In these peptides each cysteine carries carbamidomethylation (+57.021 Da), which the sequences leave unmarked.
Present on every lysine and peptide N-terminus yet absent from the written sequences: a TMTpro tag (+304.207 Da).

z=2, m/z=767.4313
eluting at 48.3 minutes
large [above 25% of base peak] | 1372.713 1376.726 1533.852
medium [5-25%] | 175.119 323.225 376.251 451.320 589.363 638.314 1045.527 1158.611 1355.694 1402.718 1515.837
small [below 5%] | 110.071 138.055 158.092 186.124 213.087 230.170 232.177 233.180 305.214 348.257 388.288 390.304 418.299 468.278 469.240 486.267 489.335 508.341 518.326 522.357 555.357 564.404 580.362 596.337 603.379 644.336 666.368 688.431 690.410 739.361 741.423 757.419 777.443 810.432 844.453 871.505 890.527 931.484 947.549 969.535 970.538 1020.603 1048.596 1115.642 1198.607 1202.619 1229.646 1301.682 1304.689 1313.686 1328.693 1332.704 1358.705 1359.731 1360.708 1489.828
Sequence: AINSSLGTPVDR [high, 99%]
Intensity explained: 43% | Bonds covered: 9 of 11 | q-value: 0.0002 | From protein: AarF domain containing kinase 5 (Adck5, G3V9I7) | Position in protein: 556-567 | Taxon: Rattus norvegicus
Fragment annotation: 175.119 y(1), 486.267 y(4), 644.336 y(6), 757.419 y(7), 844.453 y(8), 931.484 y(9), 1045.527 y(10), 1158.611 y(11), 376.251 b(1), 489.335 b(2), 603.379 b(3), 690.410 b(4), 777.443 b(5), 890.527 b(6), 947.549 b(7), 1048.596 b(8), 158.092 y(1)-17, 469.240 y(4)-17, 348.257 a(1), 1020.603 a(8), 1533.852 p, 305.214 tag ion

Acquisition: The analysed material came from Rattus norvegicus. Sample details: material: hippocampus; time: aged (70 weeks old at start); tmt mix: ethanol gavage and water gavage rats; fraction: 1. Protease used: trypsin. The instrument used was Q Exactive HF.